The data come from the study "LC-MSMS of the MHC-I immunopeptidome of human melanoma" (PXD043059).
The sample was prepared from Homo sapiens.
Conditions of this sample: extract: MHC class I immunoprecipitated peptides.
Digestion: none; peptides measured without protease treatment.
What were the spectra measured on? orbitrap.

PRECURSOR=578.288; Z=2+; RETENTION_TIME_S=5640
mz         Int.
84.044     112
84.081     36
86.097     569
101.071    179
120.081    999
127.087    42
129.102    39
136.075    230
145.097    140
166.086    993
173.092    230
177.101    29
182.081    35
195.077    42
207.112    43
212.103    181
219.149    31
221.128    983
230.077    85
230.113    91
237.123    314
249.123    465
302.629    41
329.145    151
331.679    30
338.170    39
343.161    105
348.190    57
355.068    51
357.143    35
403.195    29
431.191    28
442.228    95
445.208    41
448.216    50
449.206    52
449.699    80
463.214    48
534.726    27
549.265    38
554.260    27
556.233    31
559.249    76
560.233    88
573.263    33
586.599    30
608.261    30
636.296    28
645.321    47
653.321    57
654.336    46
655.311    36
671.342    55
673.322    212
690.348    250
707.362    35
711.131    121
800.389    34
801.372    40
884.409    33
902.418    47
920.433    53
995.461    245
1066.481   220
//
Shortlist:
* TFVDNIQTAF [99%]
Mods: none
Elemental formula: C53H78N12O17
Theoretical neutral mass: 1154.5608 Da
Cleavages seen: 7 of 9
Source protein: Integrator complex subunit 1 (INTS1, Q8N201)
Position in protein: 248-257
Precursor neutral mass: 1154.561 Da
Residues whose order the peaks leave open: T1-F2, N5-I6
Peak identities: {"immonium F": 120.081, "y1": 166.086, "a2": 221.128, "immonium L/I": 86.097, "b2": 249.123, "y2": 237.123, "b6": 690.348, "internal TA": 173.092, "b6-NH3": 673.322, "internal QT-H2O": 212.103, "immonium Q": 101.071, "internal VDN": 329.145, "internal TA-CO": 145.097, "immonium Q-NH3": 84.044, "internal DNI": 343.161, "internal VDNI": 442.228, "internal QT": 230.113, "b5-NH3": 560.233, "internal DN": 230.077, "b5-H2O": 559.249, "b3": 348.190, "y4-NH3": 449.206, "y4-H2O": 448.216, "b4": 463.214, "b8-NH3": 902.418, "b4-H2O": 445.208, "b7-NH3": 801.372, "y3": 338.170, "b7-H2O": 800.389}